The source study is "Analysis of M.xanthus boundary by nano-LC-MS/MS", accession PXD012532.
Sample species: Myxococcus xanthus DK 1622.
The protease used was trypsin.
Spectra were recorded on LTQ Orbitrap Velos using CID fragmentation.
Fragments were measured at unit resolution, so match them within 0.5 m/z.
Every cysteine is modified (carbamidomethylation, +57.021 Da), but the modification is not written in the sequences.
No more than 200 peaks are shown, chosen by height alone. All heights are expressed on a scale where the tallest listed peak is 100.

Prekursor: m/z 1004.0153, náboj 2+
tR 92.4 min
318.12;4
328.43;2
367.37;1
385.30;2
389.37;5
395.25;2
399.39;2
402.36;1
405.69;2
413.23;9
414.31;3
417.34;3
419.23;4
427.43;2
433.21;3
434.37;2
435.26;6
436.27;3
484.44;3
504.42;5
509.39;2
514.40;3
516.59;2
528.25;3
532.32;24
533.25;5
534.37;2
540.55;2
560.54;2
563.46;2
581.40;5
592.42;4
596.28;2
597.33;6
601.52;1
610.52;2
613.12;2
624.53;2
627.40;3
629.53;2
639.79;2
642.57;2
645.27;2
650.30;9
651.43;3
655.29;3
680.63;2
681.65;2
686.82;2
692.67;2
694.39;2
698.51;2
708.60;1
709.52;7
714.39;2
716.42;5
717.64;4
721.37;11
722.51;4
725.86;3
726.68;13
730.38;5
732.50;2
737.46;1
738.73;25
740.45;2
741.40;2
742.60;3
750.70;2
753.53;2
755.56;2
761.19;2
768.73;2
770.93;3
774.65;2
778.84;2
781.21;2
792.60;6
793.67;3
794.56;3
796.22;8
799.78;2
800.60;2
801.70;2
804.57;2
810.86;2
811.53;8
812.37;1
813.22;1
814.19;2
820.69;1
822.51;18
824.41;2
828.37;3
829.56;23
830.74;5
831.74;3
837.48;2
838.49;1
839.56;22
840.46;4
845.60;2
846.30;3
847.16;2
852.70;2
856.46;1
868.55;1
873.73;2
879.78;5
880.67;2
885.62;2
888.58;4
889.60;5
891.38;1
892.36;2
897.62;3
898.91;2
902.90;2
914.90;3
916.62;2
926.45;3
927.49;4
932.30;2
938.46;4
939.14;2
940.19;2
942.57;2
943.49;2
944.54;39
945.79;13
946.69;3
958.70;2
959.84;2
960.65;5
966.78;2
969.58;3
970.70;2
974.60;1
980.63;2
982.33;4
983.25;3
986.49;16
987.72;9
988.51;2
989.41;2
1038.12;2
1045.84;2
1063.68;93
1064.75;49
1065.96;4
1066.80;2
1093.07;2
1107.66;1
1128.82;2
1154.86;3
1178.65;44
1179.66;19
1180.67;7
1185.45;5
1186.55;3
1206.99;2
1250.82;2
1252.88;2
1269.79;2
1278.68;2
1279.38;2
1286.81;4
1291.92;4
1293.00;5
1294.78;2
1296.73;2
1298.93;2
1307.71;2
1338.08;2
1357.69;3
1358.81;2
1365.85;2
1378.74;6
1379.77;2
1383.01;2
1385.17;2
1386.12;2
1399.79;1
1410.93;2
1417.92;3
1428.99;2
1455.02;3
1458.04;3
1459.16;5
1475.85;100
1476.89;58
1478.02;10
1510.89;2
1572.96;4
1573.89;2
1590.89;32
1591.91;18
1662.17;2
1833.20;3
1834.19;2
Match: FGIVDPSLDPSSAASQFLR
Confidence: 0.99
PTMs: none
Chemical formula: C90H139N23O29
Theoretical neutral mass: 2006.0109 Da
Precursor mass error: +2.6 ppm
Matched intensity: 56%
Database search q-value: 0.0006
Source protein: Lipoprotein (MXAN_7039, Q1CWS1)
Protein's organism: Myxococcus xanthus
Neutral mass: 2006.016 Da
Fragment assignments: 1475.85 y14, 1063.68 y10, 1476.89 y14 isotope, 1064.75 y10 isotope, 1178.65 y11, 944.54 b9, 1590.89 y15, 738.73 y14^2+, 532.32 b5, 829.56 b8, 1179.66 y11 isotope, 1591.91 y15 isotope, 721.37 y6, 650.30 y5, 811.53 b8-H2O, 792.60 y7, 1378.74 y13, 435.26 y3, 830.74 b8 isotope, 389.37 a4, 533.25 b5 isotope, 716.42 b7, 504.42 a5, 1286.81 b13, 722.51 y6 isotope, 651.43 y5 isotope, 1357.69 b14, 926.45 b9-H2O, 514.40 b5-H2O, 793.67 y7 isotope, 563.46 y4, 629.53 b6, 1379.77 y13 isotope, 1358.81 b14 isotope, 812.37 b8-H2O isotope